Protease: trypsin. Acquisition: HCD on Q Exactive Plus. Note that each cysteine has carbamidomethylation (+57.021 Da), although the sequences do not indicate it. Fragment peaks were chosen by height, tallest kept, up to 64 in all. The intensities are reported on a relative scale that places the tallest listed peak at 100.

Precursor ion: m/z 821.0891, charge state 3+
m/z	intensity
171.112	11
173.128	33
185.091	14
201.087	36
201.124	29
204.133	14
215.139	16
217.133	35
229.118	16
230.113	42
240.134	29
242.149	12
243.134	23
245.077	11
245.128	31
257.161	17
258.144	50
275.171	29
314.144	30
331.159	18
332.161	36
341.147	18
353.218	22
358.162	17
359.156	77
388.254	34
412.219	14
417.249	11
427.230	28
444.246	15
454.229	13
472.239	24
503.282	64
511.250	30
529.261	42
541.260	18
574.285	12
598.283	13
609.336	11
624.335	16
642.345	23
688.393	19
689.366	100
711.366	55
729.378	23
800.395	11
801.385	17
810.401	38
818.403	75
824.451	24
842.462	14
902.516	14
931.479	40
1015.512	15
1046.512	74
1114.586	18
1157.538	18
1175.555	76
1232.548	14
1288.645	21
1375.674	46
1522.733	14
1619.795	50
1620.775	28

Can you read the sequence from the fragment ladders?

Precursor m/z 821.0891 at 3+ works out to 2460.245 Da neutral mass.

Beginning at water plus a proton (19.018), read the y ions from the C-terminus:
y2 275.171: +256.153 = a gap that fits K + Q (order open)
y3 388.254: +113.083 = L/I
y4 503.282: +115.028 = D
y5 689.366: +186.084 = W
y6 818.403: +129.037 = E
y7 931.479: +113.076 = L/I
y8 1046.512: +115.033 = D
y9 1175.555: +129.043 = E
y10 1288.645: +113.090 = L/I
y11 1375.674: +87.029 = S
y12 1522.733: +147.059 = F
y13 1619.795: +97.062 = P
Delta mass, final y ion to intact peptide (MH+): 841.46 = residues left unassigned

Here is the b series, read from the N-terminus and starting from a proton (1.007):
b ion 230.113: +229.106 = a gap that fits Q + T (order open)
b ion 359.156: +129.043 = E
b ion 472.239: +113.083 = L/I
b ion 529.261: +57.022 = G
b ion 642.345: +113.084 = L/I
b ion 729.378: +87.033 = S
b ion 842.462: +113.084 = L/I

Reading, N- to C-terminus: {229.106}ELGLSLPFSLEDLEWDL{256.153} (unresolved stretches are given as masses). L stands for leucine or isoleucine, which have the same mass.

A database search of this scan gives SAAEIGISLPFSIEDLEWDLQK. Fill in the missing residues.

229.106: SAA, 229.106 by calculation
256.153: QK, 256.154 by calculation
Peptide mass: 2460.242 Da (calculated).

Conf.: 0.99
Peak labels: int(IG) (171.112) | int(IS-CO) (173.128) | int(AE) (201.087) | int(IS) (201.124) | int(EI-CO) (215.139) | int(PF-CO) (217.133) | int(DL) (229.118) | b3 (230.113) | int(LQ) (242.149) | int(EI) (243.134) | int(ED) (245.077) | int(PF) (245.128) | y2-H2O (257.161) | y2-NH3 (258.144) | y2 (275.171) | a4 (331.159) | int(PFS) (332.161) | b4-H2O (341.147) | int(IED) (358.162) | b4 (359.156) | y3 (388.254) | a5 (444.246) | b5-H2O (454.229) | b5 (472.239) | y4 (503.282) | b6-H2O (511.250) | b6 (529.261) | int(PFSIE) (574.285) | b7-H2O (624.335) | b7 (642.345) | y5 (689.366) | b8-H2O (711.366) | b8 (729.378) | y6-H2O (800.395) | y13 2+ (810.401) | y6 (818.403) | b9-H2O (824.451) | b9 (842.462) | y7 (931.479) | y8 (1046.512) | y9-H2O (1157.538) | y9 (1175.555) | y10 (1288.645) | y11 (1375.674) | y12 (1522.733) | y13 (1619.795)